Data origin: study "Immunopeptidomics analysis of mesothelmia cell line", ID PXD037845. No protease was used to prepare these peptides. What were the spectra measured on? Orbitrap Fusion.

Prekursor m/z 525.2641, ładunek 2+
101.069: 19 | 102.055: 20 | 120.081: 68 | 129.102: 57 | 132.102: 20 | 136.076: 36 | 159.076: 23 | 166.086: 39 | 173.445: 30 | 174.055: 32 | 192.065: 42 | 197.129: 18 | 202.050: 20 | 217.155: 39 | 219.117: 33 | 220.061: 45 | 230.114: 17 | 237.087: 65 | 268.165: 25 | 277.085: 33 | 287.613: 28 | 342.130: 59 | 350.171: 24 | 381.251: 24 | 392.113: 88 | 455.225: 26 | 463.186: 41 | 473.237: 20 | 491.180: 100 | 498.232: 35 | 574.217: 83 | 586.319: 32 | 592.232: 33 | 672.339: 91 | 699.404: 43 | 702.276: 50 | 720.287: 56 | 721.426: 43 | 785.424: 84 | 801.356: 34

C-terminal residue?
V = valine.

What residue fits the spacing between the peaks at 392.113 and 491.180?
The interval measures 99.067 and matches valine (V), residue mass 99.068.

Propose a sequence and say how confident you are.
M(ox)EDVTQIVV (confident)

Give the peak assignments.
101.069 = imm(Q), 102.055 = imm(E), 217.155 = y2, 277.085 = b2, 392.113 = b3, 463.186 = a4, 491.180 = b4, 574.217 = b5-H2O, 592.232 = b5, 702.276 = b6-H2O, 720.287 = b6

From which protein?
Protein phosphatase 1D (PPM1D, O15297), residues 21 to 29.

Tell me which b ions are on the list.
b2, b3, b4, b5 and b6.